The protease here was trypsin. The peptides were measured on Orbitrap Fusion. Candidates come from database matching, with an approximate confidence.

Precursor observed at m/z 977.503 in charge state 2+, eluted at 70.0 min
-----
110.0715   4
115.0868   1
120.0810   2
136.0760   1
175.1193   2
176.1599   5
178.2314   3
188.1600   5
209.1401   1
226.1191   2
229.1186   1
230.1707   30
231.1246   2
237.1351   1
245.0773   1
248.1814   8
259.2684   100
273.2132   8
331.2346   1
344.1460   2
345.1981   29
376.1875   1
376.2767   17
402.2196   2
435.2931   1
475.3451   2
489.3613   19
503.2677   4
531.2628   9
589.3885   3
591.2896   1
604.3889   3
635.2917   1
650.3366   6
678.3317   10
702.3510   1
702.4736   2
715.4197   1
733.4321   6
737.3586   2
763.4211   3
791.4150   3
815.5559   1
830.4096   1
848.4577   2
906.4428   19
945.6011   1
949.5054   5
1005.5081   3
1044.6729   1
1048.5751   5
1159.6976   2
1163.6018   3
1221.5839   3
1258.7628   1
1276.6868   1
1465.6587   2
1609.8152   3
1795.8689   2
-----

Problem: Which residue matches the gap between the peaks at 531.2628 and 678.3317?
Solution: A gap of 147.0689 fits phenylalanine (F), residue mass 147.0684.

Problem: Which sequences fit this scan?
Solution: [TMT6plex]-N[Deamidated]GEFIDVTN[Deamidated]EDLK[TMT6plex] (0.99)

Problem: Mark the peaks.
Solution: {"imm. F": 120.0810, "internal-ID": 229.1186, "whole tag": 230.1707, "internal-N[Deamidated]E": 245.0773, "b1": 345.1981, "internal-FID": 376.1875, "y1": 376.2767, "b2": 402.2196, "y2": 489.3613, "a3": 503.2677, "b3": 531.2628, "y3": 604.3889, "a4": 650.3366, "b4": 678.3317, "y4-H2O": 715.4197, "y4": 733.4321, "a5": 763.4211, "b5": 791.4150, "y5": 848.4577, "b6": 906.4428, "y6": 949.5054, "b7": 1005.5081, "y7": 1048.5751, "y8": 1163.6018, "b9": 1221.5839, "y9": 1276.6868, "b11": 1465.6587, "y12": 1609.8152}